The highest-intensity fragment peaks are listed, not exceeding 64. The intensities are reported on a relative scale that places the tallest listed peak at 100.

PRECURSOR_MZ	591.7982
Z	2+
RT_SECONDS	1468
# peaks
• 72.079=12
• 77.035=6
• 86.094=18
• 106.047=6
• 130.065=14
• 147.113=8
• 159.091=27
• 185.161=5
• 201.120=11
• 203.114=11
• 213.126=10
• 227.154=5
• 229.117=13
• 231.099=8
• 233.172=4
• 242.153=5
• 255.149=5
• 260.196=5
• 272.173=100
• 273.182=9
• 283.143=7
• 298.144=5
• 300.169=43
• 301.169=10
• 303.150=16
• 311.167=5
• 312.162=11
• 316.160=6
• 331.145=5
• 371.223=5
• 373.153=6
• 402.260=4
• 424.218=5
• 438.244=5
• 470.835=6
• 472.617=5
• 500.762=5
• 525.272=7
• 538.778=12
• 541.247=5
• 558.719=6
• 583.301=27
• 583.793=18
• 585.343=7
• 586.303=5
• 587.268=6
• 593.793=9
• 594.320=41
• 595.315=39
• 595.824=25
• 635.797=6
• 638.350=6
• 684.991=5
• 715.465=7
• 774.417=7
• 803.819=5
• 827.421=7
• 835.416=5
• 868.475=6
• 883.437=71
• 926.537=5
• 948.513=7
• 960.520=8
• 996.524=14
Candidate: WLGGMLTNYK (prob. 0.99)
Monoisotopic mass: 1181.5903 Da
Explained intensity: 38%
Backbone bonds with an ion: 6 of 9
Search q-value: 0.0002
Species: Pseudomonas putida
Precursor neutral mass: 1181.582 Da
Order not shown by the fragments: G3-M5, N8-Y9
Matched peaks: 86.094: imm(L/I) | 147.113: y1 | 159.091: imm(W) | 272.173: a2 | 300.169: b2 | 311.167: y5-NH3 2+ | 424.218: y3 | 525.272: y4 | 638.350: y5 | 883.437: y8 | 996.524: y9

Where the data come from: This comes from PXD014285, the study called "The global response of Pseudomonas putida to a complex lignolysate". In terms of species, the sample is from Pseudomonas putida KT2440. Recorded for this sample: strain: KT2440; material: cell pellet; time: 10 hours. The peptides come from proteins digested with trypsin. Spectra from 6550 iFunnel Q-TOF LC/MS.